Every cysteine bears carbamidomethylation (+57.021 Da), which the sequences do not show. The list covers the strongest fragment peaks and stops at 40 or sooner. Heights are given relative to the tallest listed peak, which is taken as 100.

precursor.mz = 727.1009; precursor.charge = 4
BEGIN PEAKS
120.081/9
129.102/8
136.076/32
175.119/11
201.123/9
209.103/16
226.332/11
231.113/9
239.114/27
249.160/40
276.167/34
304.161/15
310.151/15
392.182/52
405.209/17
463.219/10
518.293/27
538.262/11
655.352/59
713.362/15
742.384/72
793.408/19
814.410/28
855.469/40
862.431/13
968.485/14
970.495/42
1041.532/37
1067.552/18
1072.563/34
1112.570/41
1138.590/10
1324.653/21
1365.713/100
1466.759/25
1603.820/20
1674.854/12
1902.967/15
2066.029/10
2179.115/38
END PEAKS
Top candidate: QFDSPMPSPFHGGSFTLPLDTVKDER - 0.60; anything else - 0.40
Fragment matches: 175.12 = y1+; 304.16 = y2+; 862.43 = y7+; 1072.56 = y9+; 120.08 = imm F

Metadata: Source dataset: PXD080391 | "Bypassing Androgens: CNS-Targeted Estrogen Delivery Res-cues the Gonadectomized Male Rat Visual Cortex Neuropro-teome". The biological material was derived from Rattus norvegicus. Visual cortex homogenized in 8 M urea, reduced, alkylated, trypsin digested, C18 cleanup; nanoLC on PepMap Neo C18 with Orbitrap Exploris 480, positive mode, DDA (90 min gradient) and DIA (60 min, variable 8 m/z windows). Sample details: strain: Brown Norway; material: visual cortex. Proteolysis was carried out with trypsin. Instrument: Orbitrap Exploris 480.